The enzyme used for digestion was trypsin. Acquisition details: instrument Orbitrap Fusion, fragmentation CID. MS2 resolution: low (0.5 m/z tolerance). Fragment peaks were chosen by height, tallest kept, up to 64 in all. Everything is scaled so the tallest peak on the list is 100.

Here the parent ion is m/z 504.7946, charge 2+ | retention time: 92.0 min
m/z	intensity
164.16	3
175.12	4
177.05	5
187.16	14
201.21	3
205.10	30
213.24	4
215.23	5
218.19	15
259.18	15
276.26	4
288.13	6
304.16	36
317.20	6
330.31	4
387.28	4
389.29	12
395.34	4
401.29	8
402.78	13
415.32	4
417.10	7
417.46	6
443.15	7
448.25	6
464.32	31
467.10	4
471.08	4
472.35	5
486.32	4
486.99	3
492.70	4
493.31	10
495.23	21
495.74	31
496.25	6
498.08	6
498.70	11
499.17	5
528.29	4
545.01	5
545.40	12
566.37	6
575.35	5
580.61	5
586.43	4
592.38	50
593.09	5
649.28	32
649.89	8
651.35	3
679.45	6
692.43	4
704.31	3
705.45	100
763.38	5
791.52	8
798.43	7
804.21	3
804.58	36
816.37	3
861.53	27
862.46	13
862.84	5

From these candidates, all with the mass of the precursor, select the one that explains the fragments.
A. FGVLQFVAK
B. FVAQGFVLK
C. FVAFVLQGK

A
Matched b and y ions per candidate: 14 for A, 3 for B and 2 for C.

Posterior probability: 0.99
Matched peaks:
177.05 → a2
187.16 → b2-18
201.21 → y2-17
205.10 → b2
218.19 → y2
276.26 → a3
304.16 → b3
317.20 → y3
389.29 → a4
402.78 → y7(2+)
464.32 → y4
495.74 → precursor-18(2+)
528.29 → b5-17
545.40 → b5
575.35 → y5-17
592.38 → y5
692.43 → b6
705.45 → y6
791.52 → b7
804.58 → y7
861.53 → y8